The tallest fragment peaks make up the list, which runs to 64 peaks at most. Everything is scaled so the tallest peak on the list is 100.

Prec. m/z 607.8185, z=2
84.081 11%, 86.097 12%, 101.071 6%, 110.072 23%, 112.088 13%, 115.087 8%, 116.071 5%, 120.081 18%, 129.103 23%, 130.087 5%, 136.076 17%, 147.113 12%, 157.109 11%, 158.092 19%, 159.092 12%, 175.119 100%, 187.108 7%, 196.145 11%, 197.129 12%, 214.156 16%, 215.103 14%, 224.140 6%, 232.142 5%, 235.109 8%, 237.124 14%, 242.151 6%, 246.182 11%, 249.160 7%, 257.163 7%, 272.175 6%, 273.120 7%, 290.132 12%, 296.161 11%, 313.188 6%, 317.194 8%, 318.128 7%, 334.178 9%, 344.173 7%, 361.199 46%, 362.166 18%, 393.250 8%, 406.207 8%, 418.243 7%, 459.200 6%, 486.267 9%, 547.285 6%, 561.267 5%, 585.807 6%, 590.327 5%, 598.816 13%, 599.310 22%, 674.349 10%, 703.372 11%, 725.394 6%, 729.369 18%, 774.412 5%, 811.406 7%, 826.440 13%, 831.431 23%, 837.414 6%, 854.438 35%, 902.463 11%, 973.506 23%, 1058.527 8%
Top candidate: RTVEPAAEWR
Estimated probability: 99%
Molecular formula: C53H83N17O16
Theoretical neutral mass: 1213.6204 Da
Error: +1.7 ppm
Matched intensity: 41%
Bonds covered: 5 of 9
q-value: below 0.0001
Observed mass: 1213.622 Da
Residues whose order the peaks leave open: T2-E4, P5-A7
Explained peaks: R-NH3 immonium = 112.09, y1-H2O+ = 157.11, y1-NH3+ = 158.09, W immonium = 159.09, y1+ = 175.12, y2-NH3+ = 344.17, y2+ = 361.20, b4+ = 486.27, parent-H2O++ = 598.82, parent-NH3++ = 599.31, b7+ = 725.39, y6+ = 729.37, a8+ = 826.44, b8-NH3+ = 837.41, b8+ = 854.44, y9+ = 1058.53

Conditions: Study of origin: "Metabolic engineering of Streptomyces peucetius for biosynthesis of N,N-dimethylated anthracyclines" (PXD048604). The biological material was derived from Streptomyces peucetius subsp. caesius. The digest was prepared with trypsin. Fragmentation: HCD; instrument: Q Exactive HF.